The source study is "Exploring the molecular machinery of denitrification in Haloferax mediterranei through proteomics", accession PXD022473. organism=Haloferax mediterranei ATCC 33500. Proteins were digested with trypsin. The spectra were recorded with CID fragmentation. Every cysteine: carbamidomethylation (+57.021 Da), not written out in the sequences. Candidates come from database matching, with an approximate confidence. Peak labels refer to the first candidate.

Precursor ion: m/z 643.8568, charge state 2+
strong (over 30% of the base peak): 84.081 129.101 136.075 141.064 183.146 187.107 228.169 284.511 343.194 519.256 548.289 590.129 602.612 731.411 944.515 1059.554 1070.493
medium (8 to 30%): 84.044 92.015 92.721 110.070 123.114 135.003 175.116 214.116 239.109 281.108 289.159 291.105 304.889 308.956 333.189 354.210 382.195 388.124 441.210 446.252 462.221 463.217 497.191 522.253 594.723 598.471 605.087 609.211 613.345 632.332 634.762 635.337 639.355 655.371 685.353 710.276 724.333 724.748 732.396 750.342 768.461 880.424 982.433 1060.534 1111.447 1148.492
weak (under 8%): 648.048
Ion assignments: {"84.044": "E-H2O immonium", "84.081": "K-NH3 immonium", "175.116": "y1", "228.169": "b2", "333.189": "y3", "343.194": "b3", "519.256": "y5", "548.289": "b11-NH3++", "632.332": "y6", "635.337": "parent-NH3++", "655.371": "b6", "731.411": "y7", "768.461": "b7", "944.515": "y9", "1059.554": "y10"}
Call: KVDNVVIGEGTR
ID confidence: 99%
Mods: none | Error: +0.0 ppm | Share of listed intensity explained: 33% | Cleavages seen: 7 of 11 | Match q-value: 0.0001 | From protein: Branched-chain-amino-acid aminotransferase (ilvE2, I3R1E3) | Position in protein: 269-280 | Species: Haloferax mediterranei